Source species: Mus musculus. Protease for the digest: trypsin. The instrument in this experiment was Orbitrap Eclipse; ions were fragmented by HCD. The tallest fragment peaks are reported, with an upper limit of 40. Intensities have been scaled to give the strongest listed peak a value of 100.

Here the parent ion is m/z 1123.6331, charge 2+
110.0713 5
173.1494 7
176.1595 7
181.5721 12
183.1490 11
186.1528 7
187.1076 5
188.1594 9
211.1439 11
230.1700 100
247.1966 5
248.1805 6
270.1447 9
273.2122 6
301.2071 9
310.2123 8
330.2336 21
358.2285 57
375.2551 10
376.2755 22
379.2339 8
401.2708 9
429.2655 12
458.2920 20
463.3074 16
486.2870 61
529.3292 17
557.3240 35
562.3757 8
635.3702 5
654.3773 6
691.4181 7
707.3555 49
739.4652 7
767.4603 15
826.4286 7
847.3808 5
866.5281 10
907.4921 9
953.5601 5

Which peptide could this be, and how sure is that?
[+229.1629]-QQAPLVSVSTVSEEVSK[+229.1629] - 99%

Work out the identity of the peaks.
internal PL-CO 183.1490
internal VS 187.1076
internal PL 211.1439
whole tag 230.1700
internal PLV 310.2123
a1 330.2336
b1 358.2285
y1 376.2755
a2 458.2920
y2 463.3074
b2 486.2870
a3 529.3292
b3 557.3240
y3 562.3757
b4 654.3773
y4 691.4181
a5 739.4652
b5 767.4603
b6 866.5281
y6 907.4921
b7 953.5601

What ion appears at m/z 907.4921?
That's y6 at m/z 907.4921, in other words the last 6 residues (SEEVSK), charge 1+.

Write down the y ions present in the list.
y1, y2, y3, y4 and y6.